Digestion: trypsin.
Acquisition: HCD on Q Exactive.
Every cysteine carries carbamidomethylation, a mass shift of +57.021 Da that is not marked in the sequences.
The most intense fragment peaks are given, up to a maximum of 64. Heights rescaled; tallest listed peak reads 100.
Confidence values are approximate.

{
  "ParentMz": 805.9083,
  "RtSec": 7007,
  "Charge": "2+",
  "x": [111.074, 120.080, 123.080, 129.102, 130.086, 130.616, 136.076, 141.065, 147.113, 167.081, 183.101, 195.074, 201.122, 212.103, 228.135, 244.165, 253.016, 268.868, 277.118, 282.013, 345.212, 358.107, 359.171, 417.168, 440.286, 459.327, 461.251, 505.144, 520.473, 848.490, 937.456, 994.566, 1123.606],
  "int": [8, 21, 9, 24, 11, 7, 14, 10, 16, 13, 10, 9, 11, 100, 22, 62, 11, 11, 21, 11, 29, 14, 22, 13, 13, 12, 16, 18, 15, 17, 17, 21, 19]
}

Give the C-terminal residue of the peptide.
K (lysine).

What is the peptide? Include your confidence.
PNFEEFFEILTPK
How sure: 0.99
Also possible: none

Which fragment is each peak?
147.113,y1 +K
244.165,y2 +P
345.212,y3 +T
994.566,y8
1123.606,y9 +E
212.103,b2 +PN
359.171,b3 +F
129.102,y1-H2O
130.086,y1-NH3
440.286,y4-H2O
195.074,b2-NH3
277.118,int. FE
120.080,imm F

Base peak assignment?
mz=212.103; ion=b2; description=the first 2 residues (PN), charge 1+